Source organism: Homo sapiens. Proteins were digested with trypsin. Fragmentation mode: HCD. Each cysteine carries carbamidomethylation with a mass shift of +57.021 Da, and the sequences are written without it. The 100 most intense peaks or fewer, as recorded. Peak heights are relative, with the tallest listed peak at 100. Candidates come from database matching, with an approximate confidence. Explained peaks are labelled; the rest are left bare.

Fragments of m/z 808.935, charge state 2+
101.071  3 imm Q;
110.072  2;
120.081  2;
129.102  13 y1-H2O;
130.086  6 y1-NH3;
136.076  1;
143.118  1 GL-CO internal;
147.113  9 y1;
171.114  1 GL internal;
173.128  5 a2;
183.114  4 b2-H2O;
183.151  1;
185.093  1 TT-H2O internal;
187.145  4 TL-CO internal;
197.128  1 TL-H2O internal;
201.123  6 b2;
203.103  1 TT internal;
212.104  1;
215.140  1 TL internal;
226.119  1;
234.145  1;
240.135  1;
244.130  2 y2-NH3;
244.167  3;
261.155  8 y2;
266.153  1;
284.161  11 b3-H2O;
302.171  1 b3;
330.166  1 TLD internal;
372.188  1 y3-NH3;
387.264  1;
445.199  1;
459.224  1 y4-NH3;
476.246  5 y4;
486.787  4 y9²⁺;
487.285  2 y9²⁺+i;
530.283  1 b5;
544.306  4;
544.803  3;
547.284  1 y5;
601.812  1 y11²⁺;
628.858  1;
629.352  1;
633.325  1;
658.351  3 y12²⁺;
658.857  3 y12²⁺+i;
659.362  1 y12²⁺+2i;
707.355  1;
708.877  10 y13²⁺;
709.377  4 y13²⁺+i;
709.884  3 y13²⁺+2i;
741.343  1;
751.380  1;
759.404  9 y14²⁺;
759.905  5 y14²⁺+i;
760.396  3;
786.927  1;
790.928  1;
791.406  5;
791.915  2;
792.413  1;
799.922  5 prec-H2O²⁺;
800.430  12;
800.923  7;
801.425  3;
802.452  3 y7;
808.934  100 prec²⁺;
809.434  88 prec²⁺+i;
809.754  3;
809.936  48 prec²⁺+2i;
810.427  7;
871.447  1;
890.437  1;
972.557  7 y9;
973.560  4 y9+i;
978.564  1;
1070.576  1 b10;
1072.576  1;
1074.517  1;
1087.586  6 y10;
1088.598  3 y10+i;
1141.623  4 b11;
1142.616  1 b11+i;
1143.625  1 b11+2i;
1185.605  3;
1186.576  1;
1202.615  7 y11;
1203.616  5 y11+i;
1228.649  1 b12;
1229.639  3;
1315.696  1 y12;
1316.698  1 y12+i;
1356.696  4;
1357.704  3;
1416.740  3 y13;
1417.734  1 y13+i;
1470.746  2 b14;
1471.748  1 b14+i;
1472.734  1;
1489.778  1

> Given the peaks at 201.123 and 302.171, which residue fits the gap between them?
A gap of 101.048 fits threonine (T), residue mass 101.048.

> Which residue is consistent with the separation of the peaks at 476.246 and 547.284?
The interval measures 71.038 and matches alanine (A), residue mass 71.037.

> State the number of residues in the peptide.
The peptide is 15 residues long.

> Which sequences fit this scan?
VTTLDN(+0.98)GLRVASQNK
Posterior probability: 99%
Other possibilities: nothing close

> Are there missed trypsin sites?
missed=1; after R9.

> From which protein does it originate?
Mitochondrial-processing peptidase subunit alpha (PMPCA, Q10713), residues 69 to 83.

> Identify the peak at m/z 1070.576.
The identity of the m/z 1070.576 peak is b10: the first 10 residues (VTTLDNGLRV), charge 1+.